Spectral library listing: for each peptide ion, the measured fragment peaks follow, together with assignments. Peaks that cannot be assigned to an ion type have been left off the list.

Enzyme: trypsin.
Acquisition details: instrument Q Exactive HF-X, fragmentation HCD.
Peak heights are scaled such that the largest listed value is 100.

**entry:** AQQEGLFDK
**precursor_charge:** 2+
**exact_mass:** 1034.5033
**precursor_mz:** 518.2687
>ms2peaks
102.057 (15) "imm. E";
120.083 (100) "imm. F";
129.104 (27) "y1-H2O";
147.115 (15) "y1";
183.079 (23) "b2-NH3";
200.106 (24) "b2";
262.143 (12) "y2";
409.214 (15) "y3";
579.322 (15) "y5";
708.365 (12) "y6";
819.402 (23) "y7-NH3";
836.427 (18) "y7";
947.460 (9) "y8-NH3"
$$$$
P(correct): 0.99

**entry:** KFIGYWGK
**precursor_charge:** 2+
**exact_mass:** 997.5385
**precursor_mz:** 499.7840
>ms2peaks
101.109 (5) "a1";
120.083 (66) "imm. F";
129.104 (100) "y1-H2O";
130.088 (14) "y1-NH3";
136.078 (14) "imm. Y";
147.115 (23) "y1";
159.094 (19) "imm. W";
186.126 (6) "y2-H2O";
204.137 (19) "y2";
258.165 (5) "b2-H2O";
259.147 (9) "b2-NH3";
276.175 (7) "b2";
371.248 (4) "b3-H2O";
390.219 (21) "y3";
491.270 (10) "prec-NH3 2+";
553.284 (5) "y4";
610.306 (22) "y5";
723.392 (30) "y6";
870.462 (28) "y7"
$$$$
P(correct): 0.99